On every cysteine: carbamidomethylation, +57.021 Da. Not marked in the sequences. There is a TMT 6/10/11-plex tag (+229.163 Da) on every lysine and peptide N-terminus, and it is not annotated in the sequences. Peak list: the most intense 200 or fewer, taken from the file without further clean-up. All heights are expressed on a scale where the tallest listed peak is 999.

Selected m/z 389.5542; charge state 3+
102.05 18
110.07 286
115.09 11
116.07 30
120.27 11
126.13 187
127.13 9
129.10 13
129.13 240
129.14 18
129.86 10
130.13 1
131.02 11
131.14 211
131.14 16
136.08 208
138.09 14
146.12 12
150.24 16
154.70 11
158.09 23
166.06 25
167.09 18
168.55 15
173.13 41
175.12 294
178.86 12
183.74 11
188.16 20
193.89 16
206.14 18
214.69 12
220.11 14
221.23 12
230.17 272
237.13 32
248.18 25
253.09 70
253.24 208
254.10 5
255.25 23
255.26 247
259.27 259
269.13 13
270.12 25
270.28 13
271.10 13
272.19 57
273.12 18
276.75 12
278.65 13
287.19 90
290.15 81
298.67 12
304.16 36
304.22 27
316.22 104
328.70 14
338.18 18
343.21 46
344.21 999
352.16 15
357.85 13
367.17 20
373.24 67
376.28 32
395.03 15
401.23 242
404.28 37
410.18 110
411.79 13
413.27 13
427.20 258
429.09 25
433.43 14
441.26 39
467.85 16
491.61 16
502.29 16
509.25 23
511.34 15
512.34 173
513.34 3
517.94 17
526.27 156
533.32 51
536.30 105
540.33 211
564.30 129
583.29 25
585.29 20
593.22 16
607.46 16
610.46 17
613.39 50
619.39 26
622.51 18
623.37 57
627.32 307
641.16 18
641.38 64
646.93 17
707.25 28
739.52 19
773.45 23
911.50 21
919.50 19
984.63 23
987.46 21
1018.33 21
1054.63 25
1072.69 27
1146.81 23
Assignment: GGPVTVHDR (99%)
Precursor mass error: +0.1 ppm | Cleavages seen: 8 of 8 | Source protein: VWFA domain-containing protein (MGAL_10B045153, A0A8B6F364) | Protein's organism: Mytilus galloprovincialis | Observed mass: 1165.641 Da
Fragment ions: b2 (344.21) | y5 (627.32) | y1 (175.12) | Imm-H (110.07) | tag ion (230.17) | y3 (427.20) | reporter ion (129.13) | reporter ion (131.14) | b4 (540.33) | reporter ion (126.13) | a4 (512.34) | y4 (526.27) | y3-NH3 (410.18) | a2 (316.22) | b1 (287.19) | y2 (290.15) | internal HD (253.09) | b5 (641.38) | b5-H2O (623.37) | a5 (613.39) | b3 (441.26) | internal VH (237.13) | y4-NH3 (509.25) | y1-NH3 (158.09) | reporter ion (129.14) | internal TVH (338.18) | y2-NH3 (273.12) | reporter ion (131.14) | internal VHD (352.16) | a3 (413.27) | reporter ion (127.13) | internal HD 13C (254.10) | a4 13C (513.34) | reporter ion (130.13)

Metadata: The origin of the sample is Mytilus galloprovincialis. Experimental condition: run type: fraction series; material: gills; mixed conditions: control, solvent control (acetone) and TDCPP 10 µg/L at 7 and 28 days; extract: high pH reversed-phase peptide fraction; fraction: fraction 6. Digestion protease: trypsin. Which instrument? LTQ Orbitrap Elite.